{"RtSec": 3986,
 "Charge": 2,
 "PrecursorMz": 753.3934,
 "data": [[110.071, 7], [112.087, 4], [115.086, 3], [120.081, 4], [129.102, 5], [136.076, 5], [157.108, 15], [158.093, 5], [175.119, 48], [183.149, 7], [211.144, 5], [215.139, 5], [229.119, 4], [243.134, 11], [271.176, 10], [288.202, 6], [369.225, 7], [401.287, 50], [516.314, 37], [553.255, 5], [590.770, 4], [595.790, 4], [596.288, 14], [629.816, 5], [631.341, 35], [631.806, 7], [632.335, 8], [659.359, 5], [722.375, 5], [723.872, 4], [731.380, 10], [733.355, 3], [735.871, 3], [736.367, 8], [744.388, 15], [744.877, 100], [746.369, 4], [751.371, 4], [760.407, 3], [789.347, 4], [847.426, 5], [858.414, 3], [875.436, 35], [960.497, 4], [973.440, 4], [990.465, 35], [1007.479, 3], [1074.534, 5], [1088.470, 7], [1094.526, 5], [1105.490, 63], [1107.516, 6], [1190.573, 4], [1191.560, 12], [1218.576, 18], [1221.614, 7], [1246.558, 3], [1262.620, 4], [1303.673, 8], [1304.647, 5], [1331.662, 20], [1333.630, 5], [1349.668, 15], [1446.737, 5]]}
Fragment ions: y1 at 175.119, y2 at 288.202, y3 at 401.287, y4 at 516.314, y5 at 631.341, y6 at 746.369, y8 at 960.497, y9 at 1074.534, y10 at 1221.614, y11 at 1349.668, b5 at 659.359, b6 at 760.407, b7 at 875.436, b8 at 990.465, b9 at 1105.490, b9^2+ at 553.255, b10 at 1218.576, b11 at 1331.662, y1-H2O at 157.108, y1-NH3 at 158.093, y2-NH3 at 271.176, b7-NH3 at 858.414, b8-NH3 at 973.440, b9-NH3 at 1088.470, a10 at 1190.573, p-H2O^2+ at 744.388, p-NH3^2+ at 744.877, internal LT at 215.139, internal DL at 229.119, R-NH3 immonium at 112.087, F immonium at 120.081
Leading candidate: RQFNLTDDDLLR
Est. probability: 99%
Modifications: none
Molecular formula: C64H104N20O22
Theoretical neutral mass: 1504.7634 Da
Error: +5.9 ppm
Bonds covered: 11 of 11
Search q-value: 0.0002
Protein: 1,4-alpha-glucan branching enzyme (Gbe1, A0A0G2JTB2)
Position in protein: 590-601
Organism: Rattus norvegicus

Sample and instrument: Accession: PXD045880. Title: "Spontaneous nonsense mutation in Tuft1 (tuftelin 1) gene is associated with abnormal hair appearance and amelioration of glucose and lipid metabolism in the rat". The material is from Rattus norvegicus. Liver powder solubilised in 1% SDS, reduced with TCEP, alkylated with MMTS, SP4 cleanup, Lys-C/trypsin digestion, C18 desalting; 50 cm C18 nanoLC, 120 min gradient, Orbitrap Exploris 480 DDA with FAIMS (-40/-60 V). Conditions of this sample: strain: BXH6 recombinant inbred; material: liver; genotype: wild type. The proteins had been digested by trypsin. The peptide ions were fragmented by HCD; the mass spectrometer was Orbitrap Exploris 480.